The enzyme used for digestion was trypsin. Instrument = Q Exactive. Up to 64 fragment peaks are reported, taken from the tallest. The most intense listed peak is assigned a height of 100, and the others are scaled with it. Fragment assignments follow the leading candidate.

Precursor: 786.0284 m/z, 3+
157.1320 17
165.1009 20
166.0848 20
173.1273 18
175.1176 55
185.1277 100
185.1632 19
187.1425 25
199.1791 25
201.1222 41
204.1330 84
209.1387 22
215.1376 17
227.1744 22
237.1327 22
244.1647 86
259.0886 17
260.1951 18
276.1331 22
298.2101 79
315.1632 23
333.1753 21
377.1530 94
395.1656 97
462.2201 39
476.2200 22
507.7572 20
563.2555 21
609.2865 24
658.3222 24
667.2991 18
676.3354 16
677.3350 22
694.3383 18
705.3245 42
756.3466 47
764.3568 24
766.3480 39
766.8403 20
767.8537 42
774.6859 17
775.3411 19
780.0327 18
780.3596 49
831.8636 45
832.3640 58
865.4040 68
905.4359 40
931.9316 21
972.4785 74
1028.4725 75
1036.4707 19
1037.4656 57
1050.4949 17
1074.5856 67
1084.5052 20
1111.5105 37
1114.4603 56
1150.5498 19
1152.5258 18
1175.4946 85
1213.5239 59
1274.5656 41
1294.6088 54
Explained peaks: 204.1330 [y2 +GK] | 333.1753 [y3 +E] | 462.2201 [y4 +E] | 609.2865 [y5 +F] | 756.3466 [y6 +F] | 1114.4603 [y9 +NED] | 1213.5239 [y10 +V] | 831.8636 [y14 2+] | 931.9316 [y16 2+ +SI] | 395.1656 [b3 +EQH] | 694.3383 [b6 +VSI] | 315.1632 [y3-H2O] | 972.4785 [y17-H2O 2+] | 377.1530 [b3-H2O] | 476.2200 [b4-H2O] | 563.2555 [b5-H2O] | 676.3354 [b6-H2O] | 677.3350 [b6-NH3] | 865.4040 [b15-H2O 2+] | 780.0327 [precursor-H2O 3+] | 780.3596 [precursor-NH3 3+] | 832.3640 [y14 2+ isotope]
Sequence: EQHVSIPSHQVNEDFFEEGK, 90%
Chemical formula: C103H150N28O36 | Monoisotopic mass: 2355.0768 Da | Precursor error: -5.7 ppm | Backbone bonds with an ion: 10 of 19 | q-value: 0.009